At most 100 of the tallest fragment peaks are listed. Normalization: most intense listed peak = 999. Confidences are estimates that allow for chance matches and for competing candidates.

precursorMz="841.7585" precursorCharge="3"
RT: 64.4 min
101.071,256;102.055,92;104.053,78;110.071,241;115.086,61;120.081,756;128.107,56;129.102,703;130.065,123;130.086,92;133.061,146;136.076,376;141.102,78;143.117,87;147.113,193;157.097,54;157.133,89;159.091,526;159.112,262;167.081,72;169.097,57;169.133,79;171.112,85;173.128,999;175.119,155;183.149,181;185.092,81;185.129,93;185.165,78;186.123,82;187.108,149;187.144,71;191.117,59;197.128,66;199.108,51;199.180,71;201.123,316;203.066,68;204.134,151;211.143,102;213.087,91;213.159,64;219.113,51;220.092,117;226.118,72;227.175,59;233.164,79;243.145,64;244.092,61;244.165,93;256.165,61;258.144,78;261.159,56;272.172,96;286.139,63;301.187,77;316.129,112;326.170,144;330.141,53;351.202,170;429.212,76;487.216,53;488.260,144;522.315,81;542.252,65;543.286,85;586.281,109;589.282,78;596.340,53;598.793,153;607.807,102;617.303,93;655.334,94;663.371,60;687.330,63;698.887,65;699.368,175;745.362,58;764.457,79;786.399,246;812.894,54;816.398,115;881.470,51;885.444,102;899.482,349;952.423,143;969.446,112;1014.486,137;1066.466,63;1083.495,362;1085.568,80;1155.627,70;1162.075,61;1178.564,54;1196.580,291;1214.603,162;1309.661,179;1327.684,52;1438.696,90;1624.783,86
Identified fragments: {"y1": 147.113, "y2": 204.134, "y3": 351.202, "y4": 488.260, "y5": 617.303, "y6": 745.362, "y7": 816.398, "y8": 969.446, "y9": 1083.495, "y9++": 542.252, "y10": 1196.580, "y10++": 598.793, "y11": 1309.661, "y11++": 655.334, "y12": 1438.696, "y13": 1624.783, "y13++": 812.894, "y20++": 1162.075, "b2": 201.123, "b3": 258.144, "b7": 687.330, "b8": 786.399, "b9": 899.482, "b10": 1085.568, "b10++": 543.286, "b11": 1214.603, "b11++": 607.807, "b12": 1327.684, "y1-H2O": 129.102, "y1-NH3": 130.086, "y2-H2O": 186.123, "y2-NH3": 187.108, "y8-NH3": 952.423, "y9-NH3": 1066.466, "y10-H2O": 1178.564, "b9-H2O": 881.470, "a2": 173.128, "internal-VG": 157.097, "internal-VI-CO": 185.165, "internal-LL-CO": 199.180, "internal-VI": 213.159, "internal-LL": 227.175, "internal-GGK": 243.145, "internal-WE": 316.129, "internal-IWE": 429.212, "imm(Q)": 101.071, "imm(E)": 102.055, "imm(H)": 110.071, "imm(F)": 120.081, "imm(W)": 159.091}
Plausible peptides:
1. TVGGKEDVIWELLNH[+15.9949]AQEHFGK: highly likely, 90%
Modified residues: oxidation on H15
Formula: C113H171N31O35
Calculated monoisotopic mass: 2522.2554 Da
Bond coverage: 17 of 21
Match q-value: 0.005
Source protein: Serotransferrin (TF, Q29443)

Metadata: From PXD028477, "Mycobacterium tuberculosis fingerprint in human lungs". Organisms in this study: Homo sapiens and Mycobacterium tuberculosis H37Rv. Recorded for this sample: material: exhaled breath condensate; extract: total protein, trypsin digest. The digest was prepared with trypsin. The spectra were recorded on Q Exactive HF-X.